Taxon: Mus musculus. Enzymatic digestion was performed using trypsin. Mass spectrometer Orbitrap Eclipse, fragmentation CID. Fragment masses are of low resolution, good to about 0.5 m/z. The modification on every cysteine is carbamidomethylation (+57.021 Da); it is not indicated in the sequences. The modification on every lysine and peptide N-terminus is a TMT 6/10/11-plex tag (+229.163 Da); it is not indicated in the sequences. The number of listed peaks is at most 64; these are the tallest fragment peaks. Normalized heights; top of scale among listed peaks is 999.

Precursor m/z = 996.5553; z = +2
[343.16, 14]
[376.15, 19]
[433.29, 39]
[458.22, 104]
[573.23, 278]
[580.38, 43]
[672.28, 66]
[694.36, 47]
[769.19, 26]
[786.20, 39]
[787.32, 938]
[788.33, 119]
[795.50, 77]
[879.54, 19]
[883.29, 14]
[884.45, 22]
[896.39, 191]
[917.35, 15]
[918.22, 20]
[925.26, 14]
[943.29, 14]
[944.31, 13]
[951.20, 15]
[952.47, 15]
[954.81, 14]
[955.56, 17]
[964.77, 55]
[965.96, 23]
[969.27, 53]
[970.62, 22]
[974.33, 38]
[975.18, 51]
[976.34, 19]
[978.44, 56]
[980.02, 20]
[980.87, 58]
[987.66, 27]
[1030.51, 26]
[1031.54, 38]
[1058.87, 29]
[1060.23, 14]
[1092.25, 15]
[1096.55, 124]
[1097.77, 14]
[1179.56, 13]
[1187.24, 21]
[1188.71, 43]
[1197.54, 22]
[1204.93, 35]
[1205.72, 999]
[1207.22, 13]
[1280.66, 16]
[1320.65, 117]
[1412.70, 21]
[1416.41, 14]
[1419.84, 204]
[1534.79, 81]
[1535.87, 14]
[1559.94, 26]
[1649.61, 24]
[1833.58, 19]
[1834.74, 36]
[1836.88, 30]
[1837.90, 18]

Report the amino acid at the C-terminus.
Lysine [K].

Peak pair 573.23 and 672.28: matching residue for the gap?
gap=99.05; residue=valine (V); residue mass=99.07

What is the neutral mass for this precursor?
1991.096 Da, which is the difference m/z − 1.00728 multiplied by 2.

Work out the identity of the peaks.
* 433.29 = y2 +GK
* 580.38 = y3 +F
* 694.36 = y4 +N
* 795.50 = y5 +T
* 896.39 = y6 +T
* 1205.72 = y9 +PLV
* 1320.65 = y10 +D
* 1419.84 = y11 +V
* 1534.79 = y12 +D
* 343.16 = b1 +L
* 458.22 = b2 +D
* 573.23 = b3 +D
* 672.28 = b4 +V
* 787.32 = b5 +D
* 884.45 = b6 +P
* 1096.55 = b8 +LV
* 1197.54 = b9 +T
* 1412.70 = b11 +TN
* 1559.94 = b12 +F
* 978.44 = y7-NH3
* 1188.71 = y9-NH3
* 1179.56 = b9-H2O
* 1280.66 = b10-H2O
* 987.66 = parent-H2O^2
* 788.33 = b5+i
* 1535.87 = y12+i

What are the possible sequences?
LDDVDPLVTTNFGK (99%)

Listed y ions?
y2, y3, y4, y5, y6, y9, y10, y11 and y12.

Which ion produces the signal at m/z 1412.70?
The ion at m/z 1412.70 is b11, corresponding to the first 11 residues (LDDVDPLVTTN), charge 1+.

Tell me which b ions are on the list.
b1, b2, b3, b4, b5, b6, b8, b9, b11 and b12.